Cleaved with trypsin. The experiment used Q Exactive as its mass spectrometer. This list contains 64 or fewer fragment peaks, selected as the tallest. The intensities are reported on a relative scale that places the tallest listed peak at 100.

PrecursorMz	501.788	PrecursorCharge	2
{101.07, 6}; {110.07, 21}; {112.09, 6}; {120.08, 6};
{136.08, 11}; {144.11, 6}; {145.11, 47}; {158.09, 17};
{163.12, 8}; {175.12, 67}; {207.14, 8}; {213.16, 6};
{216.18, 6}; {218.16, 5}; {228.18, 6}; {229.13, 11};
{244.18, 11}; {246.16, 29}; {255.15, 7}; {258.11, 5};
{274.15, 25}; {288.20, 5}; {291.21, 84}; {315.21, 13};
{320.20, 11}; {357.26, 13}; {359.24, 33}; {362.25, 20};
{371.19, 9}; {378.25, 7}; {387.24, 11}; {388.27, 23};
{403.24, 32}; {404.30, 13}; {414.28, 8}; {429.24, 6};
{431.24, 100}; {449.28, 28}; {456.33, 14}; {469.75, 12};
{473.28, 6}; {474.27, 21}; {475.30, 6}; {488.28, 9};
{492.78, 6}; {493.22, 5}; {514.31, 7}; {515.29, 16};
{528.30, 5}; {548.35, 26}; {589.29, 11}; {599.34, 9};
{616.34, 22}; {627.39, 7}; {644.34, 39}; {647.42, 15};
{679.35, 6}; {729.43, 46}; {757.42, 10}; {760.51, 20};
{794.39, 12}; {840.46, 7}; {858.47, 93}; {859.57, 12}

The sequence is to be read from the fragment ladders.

The precursor sits at m/z 501.788 with charge 2+, so the neutral mass is 1001.561 Da.

Take water plus a proton (19.018) as the start and read the y series from the C-terminus:
y1 175.12: +156.10 = R
y2 246.16: +71.04 = A
y3 359.24: +113.08 = L/I
y4 488.28: +129.04 = E
y5 616.34: +128.06 = Q
y6 729.43: +113.09 = L/I
The gap from the last y ion to the whole peptide (MH+) is 273.14, which corresponds to E with the terminal +144.10

b ladder as read from the N-terminus, with a proton (1.007) as the base:
b1 274.15: +273.14 = E with the terminal +144.10
b2 387.24: +113.09 = L/I
b3 515.29: +128.05 = Q
b4 644.34: +129.05 = E
b5 757.42: +113.08 = L/I
Remainder from the last b ion to MH+ minus water: 227.14 = possibly A + R, or L/I + N, or Q + V (order not shown)

Peptide matched to the spectrum: [iTRAQ4plex]-ELQELAR, computed mass 1001.563 Da. The steps do not tell L from I, so the letters chosen there are not shown by the ladders.

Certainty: high
Assigned peaks:
y1	175.12
y2	246.16
y3	359.24
y4	488.28
y5	616.34
y6	729.43
b1	274.15
b2	387.24
b3	515.29
b4	644.34
b5	757.42
y1-NH3	158.09
y2-NH3	229.13
precursor-H2O++	492.78
int. LQE	371.19
immonium Q	101.07
immonium R-NH3	112.09
intact tag	145.11